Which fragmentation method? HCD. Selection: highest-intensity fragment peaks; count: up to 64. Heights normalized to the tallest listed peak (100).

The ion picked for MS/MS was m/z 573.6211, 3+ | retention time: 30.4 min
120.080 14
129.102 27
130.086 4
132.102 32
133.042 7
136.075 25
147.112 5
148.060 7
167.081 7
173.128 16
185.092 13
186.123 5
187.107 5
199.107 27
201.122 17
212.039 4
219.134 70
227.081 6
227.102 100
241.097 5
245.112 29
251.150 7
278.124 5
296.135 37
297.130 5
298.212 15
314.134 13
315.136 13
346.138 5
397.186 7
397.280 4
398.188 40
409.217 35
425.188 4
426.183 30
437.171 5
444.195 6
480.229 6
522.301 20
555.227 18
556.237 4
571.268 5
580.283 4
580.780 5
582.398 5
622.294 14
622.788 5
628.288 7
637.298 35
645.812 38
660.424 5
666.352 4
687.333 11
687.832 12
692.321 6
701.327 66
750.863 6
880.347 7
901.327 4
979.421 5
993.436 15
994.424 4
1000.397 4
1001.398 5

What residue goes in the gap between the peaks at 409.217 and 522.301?
Here the gap is 113.084, a match for leucine or isoleucine (L/I) with its residue mass of 113.084.

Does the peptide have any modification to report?
No, none.

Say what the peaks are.
  132.102 y1
  201.122 y2-H2O
  219.134 y2
  278.124 b3-H2O
  296.135 b3
  409.217 b4
  522.301 b5
  571.268 b12-H2O(2+)
  580.283 b12(2+)
  580.780 b12(2+) 13C
  628.288 b13-H2O(2+)
  637.298 b13(2+)
  666.352 b7
  687.333 y7-NH3
  692.321 b14-H2O(2+)
  701.327 b14(2+)
  750.863 b15(2+)

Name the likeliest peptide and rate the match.
- SAHLLGSPHDGSNQVSL (0.99)

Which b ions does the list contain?
b3, b4, b5, b7, b12, b13, b14 and b15.

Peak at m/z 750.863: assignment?
That peak, m/z 750.863, is b15(2+): the first 15 residues (SAHLLGSPHDGSNQV), charge 2+.

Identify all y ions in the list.
y1 and y2.